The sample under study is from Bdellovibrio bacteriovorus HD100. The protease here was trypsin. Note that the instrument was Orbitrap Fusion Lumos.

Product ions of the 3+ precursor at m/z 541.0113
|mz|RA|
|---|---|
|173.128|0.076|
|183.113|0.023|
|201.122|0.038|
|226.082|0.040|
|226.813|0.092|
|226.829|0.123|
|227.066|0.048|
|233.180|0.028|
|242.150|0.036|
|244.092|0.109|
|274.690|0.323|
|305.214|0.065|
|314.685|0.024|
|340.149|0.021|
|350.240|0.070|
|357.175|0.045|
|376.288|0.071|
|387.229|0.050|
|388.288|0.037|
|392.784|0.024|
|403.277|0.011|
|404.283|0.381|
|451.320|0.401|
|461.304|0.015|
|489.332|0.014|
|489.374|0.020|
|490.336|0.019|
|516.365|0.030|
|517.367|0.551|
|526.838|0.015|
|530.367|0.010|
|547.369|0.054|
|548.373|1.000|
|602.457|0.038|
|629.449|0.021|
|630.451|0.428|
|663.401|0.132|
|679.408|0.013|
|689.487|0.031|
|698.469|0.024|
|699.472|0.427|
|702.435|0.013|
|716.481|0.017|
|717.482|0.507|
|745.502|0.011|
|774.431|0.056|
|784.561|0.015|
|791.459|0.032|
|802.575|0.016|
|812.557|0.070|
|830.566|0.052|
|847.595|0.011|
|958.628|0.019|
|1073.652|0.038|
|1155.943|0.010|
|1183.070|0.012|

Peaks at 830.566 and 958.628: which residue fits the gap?
For a gap of 128.062, the match is glutamine (Q), with residue mass 128.059.

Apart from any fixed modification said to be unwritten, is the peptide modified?
The answer is yes: a TMTpro tag on the N-terminus and a TMTpro tag on K9.

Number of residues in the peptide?
Residues: 9.

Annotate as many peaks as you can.
mz,ion
451.32,y1 +K[+304.2071]
548.37,y2 +P
274.69,y2++
663.40,y3 +D
791.46,y4 +Q
404.28,b1 +[+304.2071]-V
517.37,b2 +L
630.45,b3 +L
717.48,b4 +S
830.57,b5 +L
958.63,b6 +Q
1073.65,b7 +D
774.43,y4-NH3
387.23,y4-H2O++
699.47,b4-H2O
812.56,b5-H2O
376.29,a1
489.37,a2
602.46,a3
689.49,a4
802.58,a5
173.13,int(LS-CO)
183.11,int(LS-H2O)
201.12,int(LS)
242.15,int(LQ)
244.09,int(QD)
357.18,int(LQD)
305.21,whole tag

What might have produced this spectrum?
{"[+304.2071]-VLLSLQDPK[+304.2071]": 0.99}

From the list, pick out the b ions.
b1, b2, b3, b4, b5, b6 and b7.

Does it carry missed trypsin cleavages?
No site was missed.